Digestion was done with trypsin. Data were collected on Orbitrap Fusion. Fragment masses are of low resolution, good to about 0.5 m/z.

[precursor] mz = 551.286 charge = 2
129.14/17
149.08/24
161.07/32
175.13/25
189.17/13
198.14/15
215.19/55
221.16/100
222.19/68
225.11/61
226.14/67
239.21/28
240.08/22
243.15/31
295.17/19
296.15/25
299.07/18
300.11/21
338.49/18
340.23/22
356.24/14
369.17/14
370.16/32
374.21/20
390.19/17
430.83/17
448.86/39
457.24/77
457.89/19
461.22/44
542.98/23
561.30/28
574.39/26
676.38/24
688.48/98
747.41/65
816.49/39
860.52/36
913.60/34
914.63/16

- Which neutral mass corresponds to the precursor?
  (m/z − 1.00728) × 2 = 1100.557 Da.

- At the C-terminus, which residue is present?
  Arginine, R.

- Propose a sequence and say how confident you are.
  TSPQNLASQR (99%)

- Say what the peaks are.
  a2+ 161.07, y1+ 175.13, b2+ 189.17, y3+ 390.19, y8++ 457.24, y4+ 461.22, y5+ 574.39, y6+ 688.48, y7+ 816.49, y8+ 913.60, y8+ 13C 914.63

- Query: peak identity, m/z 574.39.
  Identity of m/z 574.39: y5+ - the last 5 residues (LASQR), charge 1+.